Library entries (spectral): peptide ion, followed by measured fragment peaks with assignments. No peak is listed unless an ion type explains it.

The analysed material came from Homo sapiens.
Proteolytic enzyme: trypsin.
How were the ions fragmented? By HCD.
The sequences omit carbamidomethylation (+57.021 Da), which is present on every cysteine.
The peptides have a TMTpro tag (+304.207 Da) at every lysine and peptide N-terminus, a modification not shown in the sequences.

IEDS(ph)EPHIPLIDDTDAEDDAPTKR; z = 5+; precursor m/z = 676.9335
-----
175.119 ... 18 y1
183.149 ... 17 IP-CO internal
189.087 ... 10 DT-CO internal
199.071 ... 16 DT-H2O internal
203.066 ... 9 DD-CO internal
207.124 ... 30 PH-CO internal
211.144 ... 16 IP internal
217.082 ... 14 DT internal
229.118 ... 8 ID internal
231.061 ... 17 DD internal
235.119 ... 21 PH internal
305.213 ... 8 cleaved tag
403.264 ... 17 y4^2
418.298 ... 19 b1
438.782 ... 67 y5^2
439.255 ... 13 PLID internal
496.296 ... 29 y6^2
547.339 ... 14 b2
547.774 ... 100 b7-H3PO4^2
553.809 ... 62 y7^2
554.281 ... 11 PLIDD internal
596.763 ... 55 b7^2
604.316 ... 58 b8-H3PO4^2
609.325 ... 9 y8-H2O^2
618.330 ... 70 y8^2
652.843 ... 11 b9-H3PO4^2
653.305 ... 46 b8^2
653.849 ... 85 y9^2
662.367 ... 19 b3
709.384 ... 45 b10-H3PO4^2
711.362 ... 82 y10^2
731.389 ... 15 b4-H3PO4
758.373 ... 68 b10^2
761.885 ... 21 y11^2
765.926 ... 12 b11-H3PO4^2
814.914 ... 12 b11^2
819.400 ... 14 y12^2
860.430 ... 92 b5-H3PO4
867.908 ... 12 y13-H2O^2
872.429 ... 14 b12^2
876.912 ... 16 y13^2
880.953 ... 9 b13-H3PO4^2
929.943 ... 12 b13^2
957.483 ... 14 b6-H3PO4
1094.542 ... 17 b7-H3PO4
1207.627 ... 11 b8-H3PO4
-----
Confidence in the match: 0.99

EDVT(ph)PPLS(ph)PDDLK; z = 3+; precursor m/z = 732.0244
-----
305.214 ... 25 cleaved tag
328.114 ... 12 PDD internal
434.256 ... 11 b1
446.258 ... 14 y5^2
451.319 ... 100 y1
549.283 ... 66 b2
564.403 ... 37 y2
634.362 ... 39 y9-H3PO4^2
648.352 ... 26 b3
679.430 ... 25 y3
683.352 ... 17 y9^2
794.457 ... 21 y4
828.440 ... 11 b5-H3PO4
891.508 ... 27 y5
960.530 ... 15 y6-H3PO4
1073.615 ... 10 y7-H3PO4
1170.666 ... 16 y8-H3PO4
-----
Confidence in the match: 0.99

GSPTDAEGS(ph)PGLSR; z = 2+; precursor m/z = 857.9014
-----
155.081 ... 3 PG internal
158.092 ... 2 y1-NH3
175.119 ... 9 y1
245.124 ... 2 y2-NH3
262.151 ... 4 y2
268.165 ... 1 PGL internal
305.214 ... 2 cleaved tag
314.134 ... 2 PTD internal
362.235 ... 4 b1
375.235 ... 1 y3
421.272 ... 3 a2
449.267 ... 7 b2
511.298 ... 2 y5-H2O
512.281 ... 3 y5-NH3
529.308 ... 37 y5
647.366 ... 1 b4
655.351 ... 8 y7-H3PO4
762.394 ... 12 b5
784.392 ... 1 y8-H3PO4
808.912 ... 100 precursor-H3PO4^2
833.432 ... 3 b6
848.894 ... 4 precursor-H2O^2
855.430 ... 17 y9-H3PO4
953.403 ... 2 y9
962.471 ... 5 b7
970.460 ... 2 y10-H3PO4
1088.516 ... 14 b9-H3PO4
1168.557 ... 5 y12-H3PO4
1255.588 ... 2 y13-H3PO4
-----
Confidence in the match: 0.99

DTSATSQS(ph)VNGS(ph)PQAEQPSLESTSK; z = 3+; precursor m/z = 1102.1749
-----
167.081 ... 15 PS-H2O internal
185.092 ... 9 PS internal
226.118 ... 25 PQ internal
280.165 ... 7 PSL-H2O internal
297.155 ... 11 PQA internal
298.176 ... 5 PSL internal
305.213 ... 7 cleaved tag
329.145 ... 5 QAE internal
420.241 ... 20 b1
426.197 ... 11 PQAE internal
427.218 ... 9 PSLE internal
451.319 ... 23 y1
521.288 ... 7 b2
538.351 ... 35 y2
554.256 ... 12 PQAEQ internal
576.824 ... 21 y8^2
608.320 ... 16 b3
631.848 ... 10 y9-H2O^2
639.398 ... 25 y3
651.363 ... 6 a4
679.357 ... 29 b4
726.430 ... 56 y4
762.394 ... 7 b5-H2O
780.404 ... 31 b5
837.462 ... 5 y5-H2O
849.425 ... 10 b6-H2O
853.449 ... 7 y13^2
853.950 ... 9 y13^2 13C
855.473 ... 33 y5
867.436 ... 17 b6
968.556 ... 13 y6
977.483 ... 6 b7-H2O
995.494 ... 20 b7
1055.588 ... 13 y7
1064.515 ... 27 b8-H3PO4
1134.632 ... 8 y8-H2O
1152.641 ... 100 y8
1163.584 ... 37 b9-H3PO4
1263.676 ... 11 y9-NH3
1277.625 ... 15 b10-H3PO4
1280.698 ... 10 y9
1375.605 ... 7 b10
1409.741 ... 11 y10
1480.778 ... 8 y11
1501.644 ... 13 b12-H3PO4
-----
Confidence in the match: 0.99

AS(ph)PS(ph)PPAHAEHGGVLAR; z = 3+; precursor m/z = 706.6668
-----
175.119 ... 31 y1
305.214 ... 74 cleaved tag
376.251 ... 16 b1
445.272 ... 74 b2-H3PO4
523.777 ... 33 y10^2
572.350 ... 43 y6
607.822 ... 24 y12^2
656.348 ... 100 y13^2
674.006 ... 79 precursor-H3PO4^3
709.323 ... 39 b4-H3PO4
709.408 ... 62 y7
739.385 ... 24 y15-H3PO4^2
838.451 ... 51 y8
909.488 ... 73 y9
1046.547 ... 38 y10
1117.582 ... 20 y11
1214.636 ... 50 y12
1311.690 ... 19 y13
-----
Confidence in the match: 0.99

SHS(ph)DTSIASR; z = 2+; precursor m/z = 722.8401
-----
158.092 ... 2 y1-NH3
175.119 ... 6 y1
245.124 ... 2 y2-NH3
262.151 ... 2 y2
305.214 ... 2 cleaved tag
316.161 ... 1 y3-NH3
333.188 ... 3 y3
392.246 ... 3 b1
446.271 ... 2 y4
451.220 ... 2 b6-H3PO4^2
529.304 ... 1 b2
533.303 ... 2 y5
598.327 ... 2 b3-H3PO4
616.339 ... 2 y6-H2O
634.350 ... 16 y6
673.851 ... 100 precursor-H3PO4^2
713.352 ... 4 b4-H3PO4
713.834 ... 3 precursor-H2O^2
731.363 ... 2 y7-H2O
749.377 ... 3 y7
818.398 ... 3 y8-H3PO4
955.457 ... 4 y9-H3PO4
-----
Confidence in the match: 0.99